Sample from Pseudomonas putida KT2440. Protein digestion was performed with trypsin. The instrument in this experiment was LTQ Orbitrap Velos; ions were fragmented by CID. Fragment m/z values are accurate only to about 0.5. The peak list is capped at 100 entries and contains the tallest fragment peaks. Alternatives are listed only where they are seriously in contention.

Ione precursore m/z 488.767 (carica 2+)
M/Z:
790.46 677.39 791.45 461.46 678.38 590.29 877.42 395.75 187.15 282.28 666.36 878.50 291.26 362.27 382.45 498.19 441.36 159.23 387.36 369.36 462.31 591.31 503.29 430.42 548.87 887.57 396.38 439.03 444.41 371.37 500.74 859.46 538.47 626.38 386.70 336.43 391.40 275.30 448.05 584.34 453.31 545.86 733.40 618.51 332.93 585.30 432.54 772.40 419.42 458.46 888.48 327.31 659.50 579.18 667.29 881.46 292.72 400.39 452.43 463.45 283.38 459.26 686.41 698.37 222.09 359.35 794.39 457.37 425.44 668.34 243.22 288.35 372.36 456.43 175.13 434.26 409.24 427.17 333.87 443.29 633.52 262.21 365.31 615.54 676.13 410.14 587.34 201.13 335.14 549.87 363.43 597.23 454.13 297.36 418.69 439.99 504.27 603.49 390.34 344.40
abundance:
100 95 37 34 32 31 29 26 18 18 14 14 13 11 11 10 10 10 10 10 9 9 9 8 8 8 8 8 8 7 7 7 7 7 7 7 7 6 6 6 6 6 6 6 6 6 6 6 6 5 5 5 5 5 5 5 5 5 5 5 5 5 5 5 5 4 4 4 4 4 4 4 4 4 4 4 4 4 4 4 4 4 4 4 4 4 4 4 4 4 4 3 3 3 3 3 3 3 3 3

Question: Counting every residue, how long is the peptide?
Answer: Residue count: 10.

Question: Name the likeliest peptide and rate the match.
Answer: VSLSEVAGSK
Est. probability: 0.99

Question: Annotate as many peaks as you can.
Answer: 790.46: y8; 677.39: y7; 791.45: y8 iso1; 461.46: y5; 678.38: y7 iso1; 590.29: y6; 877.42: y9; 395.75: y8^2; 187.15: b2; 282.28: b3-H2O; 878.50: y9 iso1; 291.26: y3; 362.27: y4; 498.19: b5-H2O; 159.23: a2; 387.36: b4; 369.36: b4-H2O; 462.31: y5 iso1; 591.31: y6 iso1; 430.42: y9-H2O^2; 859.46: y9-H2O; 686.41: b7; 359.35: a4; 443.29: y5-H2O; 363.43: y4 iso1

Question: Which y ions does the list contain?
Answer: y3, y4, y5, y6, y7, y8 and y9.